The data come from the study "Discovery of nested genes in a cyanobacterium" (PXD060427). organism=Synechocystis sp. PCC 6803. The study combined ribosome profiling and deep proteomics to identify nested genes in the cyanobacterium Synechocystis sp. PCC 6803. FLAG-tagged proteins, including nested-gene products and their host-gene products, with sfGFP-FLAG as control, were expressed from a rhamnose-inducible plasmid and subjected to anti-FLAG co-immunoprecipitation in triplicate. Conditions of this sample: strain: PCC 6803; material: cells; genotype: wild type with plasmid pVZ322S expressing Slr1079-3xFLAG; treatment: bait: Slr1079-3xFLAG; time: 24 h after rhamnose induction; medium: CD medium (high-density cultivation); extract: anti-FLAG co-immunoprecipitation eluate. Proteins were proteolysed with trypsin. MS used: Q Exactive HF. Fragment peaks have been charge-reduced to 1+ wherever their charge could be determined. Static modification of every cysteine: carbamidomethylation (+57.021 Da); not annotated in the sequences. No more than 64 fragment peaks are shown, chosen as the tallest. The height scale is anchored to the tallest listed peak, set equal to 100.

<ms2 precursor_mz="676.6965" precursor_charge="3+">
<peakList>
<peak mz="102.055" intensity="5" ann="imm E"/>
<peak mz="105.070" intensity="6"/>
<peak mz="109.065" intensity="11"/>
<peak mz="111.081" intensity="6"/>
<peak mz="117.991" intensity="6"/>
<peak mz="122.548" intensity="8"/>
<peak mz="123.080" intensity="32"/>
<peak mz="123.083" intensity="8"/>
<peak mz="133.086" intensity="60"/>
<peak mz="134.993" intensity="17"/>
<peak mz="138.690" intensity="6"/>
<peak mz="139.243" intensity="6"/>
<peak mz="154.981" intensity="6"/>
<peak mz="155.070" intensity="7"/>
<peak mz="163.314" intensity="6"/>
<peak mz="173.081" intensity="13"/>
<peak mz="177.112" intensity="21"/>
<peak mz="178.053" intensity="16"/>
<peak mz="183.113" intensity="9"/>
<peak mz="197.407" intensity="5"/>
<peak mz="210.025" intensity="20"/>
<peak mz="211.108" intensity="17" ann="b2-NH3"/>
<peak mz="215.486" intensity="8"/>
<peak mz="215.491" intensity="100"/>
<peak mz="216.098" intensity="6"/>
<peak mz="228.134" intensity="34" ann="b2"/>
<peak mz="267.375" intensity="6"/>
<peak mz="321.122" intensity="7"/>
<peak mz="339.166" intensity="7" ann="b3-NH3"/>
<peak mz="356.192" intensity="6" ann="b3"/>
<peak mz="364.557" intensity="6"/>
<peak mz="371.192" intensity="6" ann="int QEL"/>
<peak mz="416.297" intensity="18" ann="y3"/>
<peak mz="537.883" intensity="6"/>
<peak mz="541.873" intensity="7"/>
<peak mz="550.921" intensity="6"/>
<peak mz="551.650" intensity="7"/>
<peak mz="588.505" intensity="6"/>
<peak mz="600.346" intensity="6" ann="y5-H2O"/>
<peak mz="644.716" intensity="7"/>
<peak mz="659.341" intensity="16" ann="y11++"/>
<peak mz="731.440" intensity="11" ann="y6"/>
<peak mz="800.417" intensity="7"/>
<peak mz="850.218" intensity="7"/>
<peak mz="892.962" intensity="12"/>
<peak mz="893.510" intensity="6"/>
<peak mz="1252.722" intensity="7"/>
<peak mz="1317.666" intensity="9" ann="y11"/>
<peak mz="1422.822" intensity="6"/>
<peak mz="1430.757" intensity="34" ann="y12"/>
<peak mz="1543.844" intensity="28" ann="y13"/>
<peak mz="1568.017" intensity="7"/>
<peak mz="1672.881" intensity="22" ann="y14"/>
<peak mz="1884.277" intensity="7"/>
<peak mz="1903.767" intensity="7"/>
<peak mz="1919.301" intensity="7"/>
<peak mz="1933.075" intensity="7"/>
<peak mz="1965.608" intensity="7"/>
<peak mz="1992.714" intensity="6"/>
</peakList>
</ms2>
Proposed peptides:
1) LNQELLQENTNLSDRLK, probability 0.90
Modified residues: none; Precursor mass error: +1.4 ppm; Share of listed intensity explained: 29%; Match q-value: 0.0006; From protein: DNA ligase (lig, P73196); Species: Synechocystis sp.; Residues the ladder does not order: L1-N2, Q7-N11, L12-D14, R15-K17